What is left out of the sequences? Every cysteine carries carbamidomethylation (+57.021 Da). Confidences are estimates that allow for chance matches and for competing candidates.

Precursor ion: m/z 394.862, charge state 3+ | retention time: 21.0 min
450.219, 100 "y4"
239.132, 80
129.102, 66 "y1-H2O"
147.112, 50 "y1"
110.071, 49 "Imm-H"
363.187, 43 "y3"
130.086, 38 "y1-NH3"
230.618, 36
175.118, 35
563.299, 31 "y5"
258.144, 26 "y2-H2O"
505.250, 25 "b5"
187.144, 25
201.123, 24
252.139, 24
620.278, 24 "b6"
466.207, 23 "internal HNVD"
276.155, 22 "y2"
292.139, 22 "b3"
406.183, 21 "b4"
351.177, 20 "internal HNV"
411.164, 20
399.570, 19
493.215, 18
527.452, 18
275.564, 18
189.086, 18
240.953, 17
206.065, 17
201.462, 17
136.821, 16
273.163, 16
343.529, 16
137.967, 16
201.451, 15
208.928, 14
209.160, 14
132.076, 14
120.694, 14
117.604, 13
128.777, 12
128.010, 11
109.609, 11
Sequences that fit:
1. GPHNVDLSSEK (99%)
PTMs: none; Explained intensity: 49%; From protein: Cytochrome bd ubiquinol oxidase, subunit I (Fjoh_4879, A5FA90); Neutral mass: 1181.564 Da; Residues whose order the peaks leave open: G1-H3

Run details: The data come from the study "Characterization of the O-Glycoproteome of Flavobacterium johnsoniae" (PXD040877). Species of origin: Flavobacterium johnsoniae UW101. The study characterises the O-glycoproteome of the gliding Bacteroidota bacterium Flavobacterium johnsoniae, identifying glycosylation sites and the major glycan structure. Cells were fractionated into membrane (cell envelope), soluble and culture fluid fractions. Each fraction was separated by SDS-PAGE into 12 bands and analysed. The sample: strain: UW101; extract: SDS-PAGE gel bands, trypsin digest. Digested with trypsin. Run on Orbitrap Fusion Lumos.